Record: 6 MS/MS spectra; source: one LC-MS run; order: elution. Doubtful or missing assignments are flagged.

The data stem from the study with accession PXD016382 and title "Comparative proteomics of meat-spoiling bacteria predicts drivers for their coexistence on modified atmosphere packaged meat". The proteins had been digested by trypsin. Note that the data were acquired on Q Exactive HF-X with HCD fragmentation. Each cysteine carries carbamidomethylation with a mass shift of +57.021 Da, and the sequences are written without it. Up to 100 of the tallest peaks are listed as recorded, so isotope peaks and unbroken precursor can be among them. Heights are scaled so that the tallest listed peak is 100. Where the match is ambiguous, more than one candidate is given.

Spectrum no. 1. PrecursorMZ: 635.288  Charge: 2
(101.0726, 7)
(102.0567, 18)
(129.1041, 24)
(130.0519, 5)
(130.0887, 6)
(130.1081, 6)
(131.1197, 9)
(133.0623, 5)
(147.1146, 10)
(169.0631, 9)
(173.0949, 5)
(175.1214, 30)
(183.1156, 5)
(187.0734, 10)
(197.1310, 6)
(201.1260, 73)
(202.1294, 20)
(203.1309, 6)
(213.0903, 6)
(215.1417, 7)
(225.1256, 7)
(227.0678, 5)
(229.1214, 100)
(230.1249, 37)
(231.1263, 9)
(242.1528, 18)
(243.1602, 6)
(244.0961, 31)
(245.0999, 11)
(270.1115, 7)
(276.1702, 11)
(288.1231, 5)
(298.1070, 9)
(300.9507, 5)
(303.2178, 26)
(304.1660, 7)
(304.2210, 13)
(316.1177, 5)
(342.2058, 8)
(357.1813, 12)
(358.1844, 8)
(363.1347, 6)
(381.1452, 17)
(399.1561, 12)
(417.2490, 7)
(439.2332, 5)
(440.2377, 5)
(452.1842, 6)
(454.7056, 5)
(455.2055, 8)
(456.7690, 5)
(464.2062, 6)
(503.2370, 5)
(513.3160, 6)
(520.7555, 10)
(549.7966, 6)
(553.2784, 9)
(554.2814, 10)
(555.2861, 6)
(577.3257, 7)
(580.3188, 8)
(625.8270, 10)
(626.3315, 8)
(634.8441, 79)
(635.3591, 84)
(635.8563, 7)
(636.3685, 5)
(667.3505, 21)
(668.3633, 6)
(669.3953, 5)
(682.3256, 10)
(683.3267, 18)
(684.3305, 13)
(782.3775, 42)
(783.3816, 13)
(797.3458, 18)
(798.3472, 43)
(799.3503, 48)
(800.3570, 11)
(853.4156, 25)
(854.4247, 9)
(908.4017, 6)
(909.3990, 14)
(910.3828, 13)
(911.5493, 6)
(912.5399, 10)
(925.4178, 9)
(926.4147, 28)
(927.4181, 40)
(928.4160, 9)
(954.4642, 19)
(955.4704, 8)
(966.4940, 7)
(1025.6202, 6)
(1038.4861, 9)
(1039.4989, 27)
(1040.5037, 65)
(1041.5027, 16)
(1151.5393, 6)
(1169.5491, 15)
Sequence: EGETADSYIER (good)
Theoretical neutral mass: 1268.5521 Da | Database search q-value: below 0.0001
Ions assigned:
102.0567,a1
169.0631,b2-H2O
175.1214,y1
187.0734,b2
288.1231,a3
298.1070,b3-H2O
304.1660,y2
316.1177,b3
399.1561,b4-H2O
417.2490,y3
580.3188,y4
667.3505,y5
782.3775,y6
783.3816,y6 isotope
853.4156,y7
854.4247,y7 isotope
954.4642,y8
955.4704,y8 isotope

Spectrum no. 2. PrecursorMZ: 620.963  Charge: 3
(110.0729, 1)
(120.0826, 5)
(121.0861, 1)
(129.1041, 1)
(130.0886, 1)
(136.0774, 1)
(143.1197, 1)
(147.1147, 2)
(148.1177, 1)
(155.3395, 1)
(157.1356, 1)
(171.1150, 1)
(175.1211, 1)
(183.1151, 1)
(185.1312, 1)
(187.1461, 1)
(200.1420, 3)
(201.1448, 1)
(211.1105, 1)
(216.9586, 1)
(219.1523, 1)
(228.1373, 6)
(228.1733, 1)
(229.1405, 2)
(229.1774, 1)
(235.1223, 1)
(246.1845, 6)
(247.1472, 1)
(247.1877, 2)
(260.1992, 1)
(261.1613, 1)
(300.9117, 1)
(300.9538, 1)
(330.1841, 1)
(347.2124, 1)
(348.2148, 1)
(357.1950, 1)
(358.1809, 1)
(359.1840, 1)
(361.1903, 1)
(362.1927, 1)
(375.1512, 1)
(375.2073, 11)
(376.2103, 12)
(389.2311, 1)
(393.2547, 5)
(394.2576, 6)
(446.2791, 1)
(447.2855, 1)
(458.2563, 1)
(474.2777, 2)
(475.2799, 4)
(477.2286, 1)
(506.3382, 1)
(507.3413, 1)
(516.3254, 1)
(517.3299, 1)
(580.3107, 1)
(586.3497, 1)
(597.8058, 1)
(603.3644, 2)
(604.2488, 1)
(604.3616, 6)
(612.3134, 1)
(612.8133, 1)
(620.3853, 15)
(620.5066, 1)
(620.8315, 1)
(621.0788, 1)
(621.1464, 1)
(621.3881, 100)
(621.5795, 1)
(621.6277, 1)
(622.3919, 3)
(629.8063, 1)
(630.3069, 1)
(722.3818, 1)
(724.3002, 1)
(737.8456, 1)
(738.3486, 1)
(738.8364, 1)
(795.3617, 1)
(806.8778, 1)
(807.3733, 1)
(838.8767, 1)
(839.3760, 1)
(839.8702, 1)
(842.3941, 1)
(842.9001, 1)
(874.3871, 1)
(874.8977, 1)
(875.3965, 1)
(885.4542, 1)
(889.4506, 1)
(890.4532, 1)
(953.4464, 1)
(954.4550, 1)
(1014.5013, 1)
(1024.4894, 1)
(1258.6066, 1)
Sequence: LASDSEPHAPELYM(+15.99)ER (good)
Theoretical neutral mass: 1859.8360 Da | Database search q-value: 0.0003
Ions assigned:
110.0729,immonium H
136.0774,immonium Y
157.1356,a2
175.1211,y1
185.1312,b2
477.2286,y7^2+
597.8058,y10-CH4SO^2+
629.8063,y10^2+
630.3069,y10^2+ isotope
737.8456,y12^2+
738.3486,y12^2+ isotope
795.3617,y13^2+
806.8778,y14-CH4SO^2+
807.3733,y14-CH4SO^2+ isotope
838.8767,y14^2+
839.3760,y14^2+ isotope
839.8702,y14^2+ 2nd isotope
842.3941,y15-CH4SO^2+
842.9001,y15-CH4SO^2+ isotope
874.3871,y15^2+
889.4506,y7-CH4SO
890.4532,y7-CH4SO isotope
953.4464,y7
954.4550,y7 isotope
1024.4894,y8
1258.6066,y10

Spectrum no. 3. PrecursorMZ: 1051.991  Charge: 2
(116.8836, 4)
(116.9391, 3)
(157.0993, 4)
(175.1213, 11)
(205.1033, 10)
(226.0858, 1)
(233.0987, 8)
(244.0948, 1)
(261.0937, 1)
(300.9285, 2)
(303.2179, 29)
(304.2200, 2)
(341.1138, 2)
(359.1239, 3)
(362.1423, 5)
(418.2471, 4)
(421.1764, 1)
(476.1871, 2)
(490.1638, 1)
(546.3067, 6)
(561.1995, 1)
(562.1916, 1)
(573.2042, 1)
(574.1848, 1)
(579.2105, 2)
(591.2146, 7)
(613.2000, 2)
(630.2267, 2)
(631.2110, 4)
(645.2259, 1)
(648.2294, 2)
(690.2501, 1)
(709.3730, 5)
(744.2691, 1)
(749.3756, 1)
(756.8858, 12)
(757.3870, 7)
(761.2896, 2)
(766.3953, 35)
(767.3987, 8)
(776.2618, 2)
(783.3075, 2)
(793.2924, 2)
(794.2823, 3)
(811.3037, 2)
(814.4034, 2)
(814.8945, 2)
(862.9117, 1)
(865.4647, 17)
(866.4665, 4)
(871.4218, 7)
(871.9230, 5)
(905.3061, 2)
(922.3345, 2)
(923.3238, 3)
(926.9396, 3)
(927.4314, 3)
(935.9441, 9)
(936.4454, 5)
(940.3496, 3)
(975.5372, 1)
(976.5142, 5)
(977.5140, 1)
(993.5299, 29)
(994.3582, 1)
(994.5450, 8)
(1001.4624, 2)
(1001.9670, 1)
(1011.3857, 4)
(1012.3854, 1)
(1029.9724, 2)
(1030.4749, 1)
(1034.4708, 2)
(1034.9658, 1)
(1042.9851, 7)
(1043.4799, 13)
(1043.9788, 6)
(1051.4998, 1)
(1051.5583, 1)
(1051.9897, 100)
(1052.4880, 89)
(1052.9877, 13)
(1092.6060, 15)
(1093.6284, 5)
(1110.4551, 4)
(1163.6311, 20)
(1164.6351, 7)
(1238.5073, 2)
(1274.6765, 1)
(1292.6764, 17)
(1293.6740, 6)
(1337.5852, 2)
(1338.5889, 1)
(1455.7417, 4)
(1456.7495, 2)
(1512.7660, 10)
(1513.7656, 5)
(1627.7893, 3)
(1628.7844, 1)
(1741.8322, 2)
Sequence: TMENDGYEAVQVGYQDKR (firm)
Theoretical neutral mass: 2101.9375 Da | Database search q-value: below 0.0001
Ions assigned:
157.0993,VG internal
175.1213,y1
205.1033,a2
226.0858,EN-H2O internal
233.0987,b2
244.0948,EN internal
261.0937,ME internal
303.2179,y2
304.2200,y2 isotope
341.1138,END-H2O internal
359.1239,END internal
362.1423,b3
418.2471,y3
421.1764,GYEA internal
476.1871,b4
490.1638,MEND internal
546.3067,y4
573.2042,b5-H2O
574.1848,b5-NH3
591.2146,b5
630.2267,b6-H2O
631.2110,b6-NH3
709.3730,y5
756.8858,y13^2+
757.3870,y13^2+ isotope
766.3953,y6
767.3987,y6 isotope
783.3075,a7
793.2924,b7-H2O
794.2823,b7-NH3
811.3037,b7
814.4034,y14^2+
862.9117,y15-NH3^2+
865.4647,y7
866.4665,y7 isotope
871.4218,y15^2+
871.9230,y15^2+ isotope
922.3345,b8-H2O
923.3238,b8-NH3
926.9396,y16-H2O^2+
935.9441,y16^2+
936.4454,y16^2+ isotope
940.3496,b8
993.5299,y8
994.3582,b9-NH3
1001.4624,y17^2+
1001.9670,y17^2+ isotope
1011.3857,b9
1012.3854,b9 isotope
1042.9851,parent-H2O^2+
1043.4799,parent-NH3^2+
1043.9788,parent-NH3^2+ isotope
1051.9897,parent^2+
1052.4880,parent^2+ isotope
1052.9877,parent^2+ 2nd isotope
1110.4551,b10
1163.6311,y10
1164.6351,y10 isotope
1238.5073,b11
1274.6765,y11-H2O
1292.6764,y11
1293.6740,y11 isotope
1337.5852,b12
1338.5889,b12 isotope
1455.7417,y12
1456.7495,y12 isotope
1512.7660,y13
1513.7656,y13 isotope
1627.7893,y14
1628.7844,y14 isotope
1741.8322,y15

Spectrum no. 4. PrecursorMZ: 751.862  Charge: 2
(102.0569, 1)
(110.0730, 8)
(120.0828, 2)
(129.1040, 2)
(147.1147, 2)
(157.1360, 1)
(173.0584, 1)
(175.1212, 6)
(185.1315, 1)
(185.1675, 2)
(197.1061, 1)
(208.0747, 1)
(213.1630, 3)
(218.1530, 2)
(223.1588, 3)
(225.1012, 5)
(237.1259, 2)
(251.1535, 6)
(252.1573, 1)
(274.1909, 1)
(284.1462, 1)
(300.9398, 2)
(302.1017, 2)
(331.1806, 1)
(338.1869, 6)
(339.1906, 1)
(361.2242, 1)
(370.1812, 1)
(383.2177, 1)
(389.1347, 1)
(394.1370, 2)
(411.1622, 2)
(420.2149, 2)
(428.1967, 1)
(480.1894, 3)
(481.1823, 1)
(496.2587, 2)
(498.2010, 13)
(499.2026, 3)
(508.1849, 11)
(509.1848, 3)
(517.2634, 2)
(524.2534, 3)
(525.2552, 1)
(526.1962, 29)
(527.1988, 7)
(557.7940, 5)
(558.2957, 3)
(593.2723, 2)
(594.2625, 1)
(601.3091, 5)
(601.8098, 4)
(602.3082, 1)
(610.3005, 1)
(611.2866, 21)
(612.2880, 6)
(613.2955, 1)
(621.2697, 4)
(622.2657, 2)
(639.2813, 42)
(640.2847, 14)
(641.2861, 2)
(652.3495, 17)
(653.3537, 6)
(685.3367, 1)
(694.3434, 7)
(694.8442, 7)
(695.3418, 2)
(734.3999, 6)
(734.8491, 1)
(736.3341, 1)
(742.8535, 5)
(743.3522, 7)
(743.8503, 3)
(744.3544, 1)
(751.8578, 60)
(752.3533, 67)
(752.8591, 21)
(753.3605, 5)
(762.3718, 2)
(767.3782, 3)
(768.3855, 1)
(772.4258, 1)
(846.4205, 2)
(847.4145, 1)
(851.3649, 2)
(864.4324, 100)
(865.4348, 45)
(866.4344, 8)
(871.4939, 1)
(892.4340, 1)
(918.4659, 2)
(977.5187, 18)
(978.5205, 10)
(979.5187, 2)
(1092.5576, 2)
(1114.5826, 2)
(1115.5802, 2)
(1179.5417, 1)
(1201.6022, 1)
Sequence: NGESHLPDGSFSVR isolated at M+1 (good)
Theoretical neutral mass: 1500.6957 Da
Ions assigned:
102.0569,immonium E
110.0730,immonium H
120.0828,immonium F
173.0584,DG internal
175.1212,y1
197.1061,SH-CO internal
223.1588,HL-CO internal
225.1012,SH internal
251.1535,HL internal
252.1573,HL internal isotope
274.1909,y2
338.1869,SHL internal
339.1906,SHL internal isotope
361.2242,y3
508.1849,b5-NH3
509.1848,b5-NH3 isotope
557.7940,y10^2+
558.2957,y10^2+ isotope
601.3091,y11^2+
601.8098,y11^2+ isotope
602.3082,y11^2+ 2nd isotope
621.2697,b6-NH3
652.3495,y6
653.3537,y6 isotope
685.3367,y13-H2O^2+
694.3434,y13^2+
694.8442,y13^2+ isotope
695.3418,y13^2+ 2nd isotope
742.8535,parent-NH3^2+
743.3522,parent-NH3^2+ isotope
743.8503,parent-NH3^2+ 2nd isotope
744.3544,parent-NH3^2+ 3rd isotope
767.3782,y7
768.3855,y7 isotope
846.4205,y8-H2O
864.4324,y8
865.4348,y8 isotope
866.4344,y8 2nd isotope
977.5187,y9
978.5205,y9 isotope
979.5187,y9 2nd isotope
1114.5826,y10
1115.5802,y10 isotope
1201.6022,y11

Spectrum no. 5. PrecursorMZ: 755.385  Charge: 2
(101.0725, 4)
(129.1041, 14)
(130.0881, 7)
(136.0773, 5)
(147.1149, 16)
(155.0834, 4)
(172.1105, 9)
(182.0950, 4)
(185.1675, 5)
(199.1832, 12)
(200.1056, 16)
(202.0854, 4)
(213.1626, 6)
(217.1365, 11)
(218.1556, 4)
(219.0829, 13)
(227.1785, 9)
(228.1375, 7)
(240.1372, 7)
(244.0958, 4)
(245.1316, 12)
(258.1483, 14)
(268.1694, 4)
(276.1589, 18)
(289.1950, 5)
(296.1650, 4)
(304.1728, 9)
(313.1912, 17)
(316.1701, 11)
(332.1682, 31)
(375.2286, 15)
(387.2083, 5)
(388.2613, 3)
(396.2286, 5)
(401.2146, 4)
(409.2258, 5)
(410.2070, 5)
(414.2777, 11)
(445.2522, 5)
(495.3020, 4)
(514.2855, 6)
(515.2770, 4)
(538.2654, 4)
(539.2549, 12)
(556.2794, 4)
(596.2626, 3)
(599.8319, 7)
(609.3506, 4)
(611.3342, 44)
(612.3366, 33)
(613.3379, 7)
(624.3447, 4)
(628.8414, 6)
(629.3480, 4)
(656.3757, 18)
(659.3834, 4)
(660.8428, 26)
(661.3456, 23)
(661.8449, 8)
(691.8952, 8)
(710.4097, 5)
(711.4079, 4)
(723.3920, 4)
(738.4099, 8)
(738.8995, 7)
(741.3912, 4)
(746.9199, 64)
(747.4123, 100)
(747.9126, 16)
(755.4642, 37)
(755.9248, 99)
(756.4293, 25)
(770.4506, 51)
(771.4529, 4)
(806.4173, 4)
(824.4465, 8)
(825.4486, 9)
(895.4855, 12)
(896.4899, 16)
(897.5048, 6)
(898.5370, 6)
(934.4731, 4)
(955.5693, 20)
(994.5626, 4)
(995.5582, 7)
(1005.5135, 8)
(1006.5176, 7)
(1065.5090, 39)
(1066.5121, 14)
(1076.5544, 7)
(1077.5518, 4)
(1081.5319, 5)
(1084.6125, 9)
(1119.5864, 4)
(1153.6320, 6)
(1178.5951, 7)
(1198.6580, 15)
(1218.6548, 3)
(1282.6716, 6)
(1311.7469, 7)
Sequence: M(+15.99)AIIPAGTTNDYAR (tentative)
Ions assigned:
136.0773,immonium Y
155.0834,b2-CH4SO
219.0829,b2
268.1694,b3-CH4SO
304.1728,a3
332.1682,b3
409.2258,y3
445.2522,b4
1065.5090,y10
1066.5121,y10 isotope
1178.5951,y11
Another precursor seems to contribute: ILEGTVANVPPQGGR/2 at m/z 754.42, with b2 227.1785, y6 611.3342, y8 824.4465, y9 895.4855, b10 994.5626

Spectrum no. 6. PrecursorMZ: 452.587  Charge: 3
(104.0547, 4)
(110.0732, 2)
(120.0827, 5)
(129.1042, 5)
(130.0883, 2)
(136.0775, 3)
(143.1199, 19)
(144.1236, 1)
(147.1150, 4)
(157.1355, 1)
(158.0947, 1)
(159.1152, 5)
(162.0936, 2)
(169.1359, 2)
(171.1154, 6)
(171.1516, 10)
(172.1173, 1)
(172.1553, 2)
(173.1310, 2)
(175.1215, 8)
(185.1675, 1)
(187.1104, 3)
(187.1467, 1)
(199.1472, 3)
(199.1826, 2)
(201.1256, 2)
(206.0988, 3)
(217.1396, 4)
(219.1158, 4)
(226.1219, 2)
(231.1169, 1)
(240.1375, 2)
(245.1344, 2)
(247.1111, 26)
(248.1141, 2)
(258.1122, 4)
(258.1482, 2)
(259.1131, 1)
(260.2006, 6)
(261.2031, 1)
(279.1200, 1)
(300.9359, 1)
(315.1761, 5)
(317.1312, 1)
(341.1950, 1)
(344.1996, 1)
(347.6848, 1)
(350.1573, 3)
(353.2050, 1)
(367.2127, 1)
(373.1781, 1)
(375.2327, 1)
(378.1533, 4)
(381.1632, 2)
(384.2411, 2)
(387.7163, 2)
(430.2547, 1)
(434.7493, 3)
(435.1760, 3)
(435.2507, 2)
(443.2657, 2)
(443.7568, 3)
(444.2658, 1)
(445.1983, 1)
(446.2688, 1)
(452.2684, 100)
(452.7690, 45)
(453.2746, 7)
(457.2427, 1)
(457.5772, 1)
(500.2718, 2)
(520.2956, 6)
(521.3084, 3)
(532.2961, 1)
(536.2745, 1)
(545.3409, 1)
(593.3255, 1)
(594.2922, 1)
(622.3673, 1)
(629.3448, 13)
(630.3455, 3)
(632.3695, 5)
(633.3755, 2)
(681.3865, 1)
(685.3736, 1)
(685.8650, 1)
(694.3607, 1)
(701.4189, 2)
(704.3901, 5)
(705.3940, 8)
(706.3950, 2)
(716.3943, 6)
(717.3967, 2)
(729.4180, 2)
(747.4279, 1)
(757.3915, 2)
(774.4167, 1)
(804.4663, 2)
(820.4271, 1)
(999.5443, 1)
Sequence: GLSVADALPGGKDR (good)
Theoretical neutral mass: 1354.7205 Da | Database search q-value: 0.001
Ions assigned:
143.1199,a2
144.1236,a2 isotope
158.0947,y1-NH3
171.1154,b2
172.1173,b2 isotope
175.1215,y1
240.1375,b3-H2O
258.1122,ADA internal
258.1482,b3
259.1131,ADA internal isotope
315.1761,y6^2+
373.1781,SVAD internal
500.2718,y10^2+
532.2961,y5
593.3255,y12^2+
629.3448,y6
630.3455,y6 isotope
999.5443,y10